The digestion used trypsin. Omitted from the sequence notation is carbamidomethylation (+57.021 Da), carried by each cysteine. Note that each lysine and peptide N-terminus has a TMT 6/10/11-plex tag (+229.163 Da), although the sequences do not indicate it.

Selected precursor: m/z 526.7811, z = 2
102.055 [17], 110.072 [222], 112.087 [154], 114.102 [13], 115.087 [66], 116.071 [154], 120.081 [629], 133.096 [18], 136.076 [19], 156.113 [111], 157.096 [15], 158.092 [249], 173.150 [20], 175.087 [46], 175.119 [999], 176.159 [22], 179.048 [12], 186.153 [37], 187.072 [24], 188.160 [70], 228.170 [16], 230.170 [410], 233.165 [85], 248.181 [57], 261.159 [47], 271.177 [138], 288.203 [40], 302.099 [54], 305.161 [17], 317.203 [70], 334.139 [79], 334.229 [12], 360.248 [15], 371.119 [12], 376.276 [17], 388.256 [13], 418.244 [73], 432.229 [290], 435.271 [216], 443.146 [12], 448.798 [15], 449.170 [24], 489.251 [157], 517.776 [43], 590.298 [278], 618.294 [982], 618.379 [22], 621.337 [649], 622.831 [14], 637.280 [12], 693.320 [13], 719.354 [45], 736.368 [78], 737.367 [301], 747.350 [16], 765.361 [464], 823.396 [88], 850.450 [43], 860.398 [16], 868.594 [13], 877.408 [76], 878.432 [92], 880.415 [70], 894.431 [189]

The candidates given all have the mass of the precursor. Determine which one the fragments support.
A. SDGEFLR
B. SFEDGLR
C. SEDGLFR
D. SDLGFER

SDGEFLR, labeled A.

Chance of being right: 0.99
Matched peaks: 102.055: imm E, 112.087: imm R-NH3, 120.081: imm F, 158.092: y1-NH3, 175.119: y1, 187.072: internal GE, 230.170: whole tag, 233.165: internal FL-CO, 261.159: internal FL, 271.177: y2-NH3, 288.203: y2, 302.099: internal DGE, 317.203: b1, 334.139: internal GEF, 418.244: y3-NH3, 432.229: b2, 435.271: y3, 449.170: internal DGEF, 489.251: b3, 517.776: precursor-H2O(2+), 590.298: a4, 618.294: b4, 621.337: y5, 736.368: y6, 737.367: a5, 747.350: b5-H2O, 765.361: b5